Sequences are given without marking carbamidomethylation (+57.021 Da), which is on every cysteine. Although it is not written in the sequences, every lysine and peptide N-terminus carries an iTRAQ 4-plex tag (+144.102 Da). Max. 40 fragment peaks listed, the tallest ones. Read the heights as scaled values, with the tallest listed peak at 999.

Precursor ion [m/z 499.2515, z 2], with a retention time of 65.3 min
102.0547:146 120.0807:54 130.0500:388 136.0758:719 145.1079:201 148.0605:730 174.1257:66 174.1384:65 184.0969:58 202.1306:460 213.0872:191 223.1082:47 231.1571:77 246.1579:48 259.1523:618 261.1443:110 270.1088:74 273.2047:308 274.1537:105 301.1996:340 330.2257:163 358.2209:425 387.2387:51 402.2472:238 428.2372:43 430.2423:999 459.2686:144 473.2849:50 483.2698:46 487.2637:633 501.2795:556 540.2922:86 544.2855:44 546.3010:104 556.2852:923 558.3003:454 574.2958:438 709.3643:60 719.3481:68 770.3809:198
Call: NVESYLE (very high)
Precursor error: -0.1 ppm
Bonds covered: 6 of 6
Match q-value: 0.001
Measured neutral mass: 996.488 Da
Stretches of unproven order: none
Explained peaks: {"E immonium": 102.0547, "y1-H2O": 130.0500, "Y immonium": 136.0758, "whole tag": 145.1079, "y1": 148.0605, "a1": 231.1571, "b1": 259.1523, "y2": 261.1443, "a2": 330.2257, "b2": 358.2209, "a3": 459.2686, "b3": 487.2637, "a4": 546.3010, "b4-H2O": 556.2852, "b4": 574.2958, "b5-H2O": 719.3481}

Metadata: The sample was sourced from Homo sapiens. The sample: strain: HCT116; material: cells; health: colorectal cancer; itraq mix: metastatic clone (116, 117) vs non-metastatic parent clone (114, 115). Enzyme: trypsin. For these measurements the instrument was LTQ Orbitrap Velos.